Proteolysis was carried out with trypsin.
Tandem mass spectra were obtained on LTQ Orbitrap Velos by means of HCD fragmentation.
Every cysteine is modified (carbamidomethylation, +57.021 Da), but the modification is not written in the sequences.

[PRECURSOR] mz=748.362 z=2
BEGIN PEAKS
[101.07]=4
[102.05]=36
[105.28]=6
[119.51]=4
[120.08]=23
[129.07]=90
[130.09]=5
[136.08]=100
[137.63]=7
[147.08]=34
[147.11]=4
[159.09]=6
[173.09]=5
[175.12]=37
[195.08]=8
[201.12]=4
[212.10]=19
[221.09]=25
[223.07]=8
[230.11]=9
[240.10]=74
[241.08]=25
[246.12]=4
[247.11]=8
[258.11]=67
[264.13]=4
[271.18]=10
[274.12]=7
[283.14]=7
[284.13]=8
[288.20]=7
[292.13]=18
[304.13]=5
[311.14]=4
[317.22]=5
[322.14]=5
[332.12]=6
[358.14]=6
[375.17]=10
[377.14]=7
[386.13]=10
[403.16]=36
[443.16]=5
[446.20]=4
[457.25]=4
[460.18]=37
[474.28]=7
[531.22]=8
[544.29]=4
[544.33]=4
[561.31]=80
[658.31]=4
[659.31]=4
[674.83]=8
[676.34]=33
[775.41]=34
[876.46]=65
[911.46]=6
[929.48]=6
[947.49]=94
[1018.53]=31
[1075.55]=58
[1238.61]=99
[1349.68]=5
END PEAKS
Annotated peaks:
y1+	175.12
y2+	288.20
y3+	474.28
y4+	561.31
y5+	676.34
y6+	775.41
y7+	876.46
y8+	947.49
y9+	1018.53
y10+	1075.55
y11+	1238.61
b2+	258.11
y2-NH3+	271.18
y3-NH3+	457.25
y4-NH3+	544.29
y5-NH3+	659.31
y8-H2O+	929.48
y12-H2O++	674.83
b2-H2O+	240.10
b2-NH3+	241.08
b3-H2O+	403.16
b4-H2O+	460.18
b5-H2O+	531.22
a1+	102.05
a2+	230.11
internal-GA	129.07
internal-AT	173.09
internal-TV	201.12
internal-YG	221.09
internal-SW-CO	246.12
internal-QY-CO	264.13
internal-SW	274.12
internal-QY	292.13
immonium Q	101.07
immonium Y	136.08
immonium W	159.09
Sequence: EQYGAATVDSWLR
Posterior probability: 0.99
Also possible: none found
Mods: none | Calculated mass: 1494.7103 Da | Matched intensity: 83% | Backbone bonds with an ion: 11 of 12 | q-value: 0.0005 | Precursor neutral mass: 1494.709 Da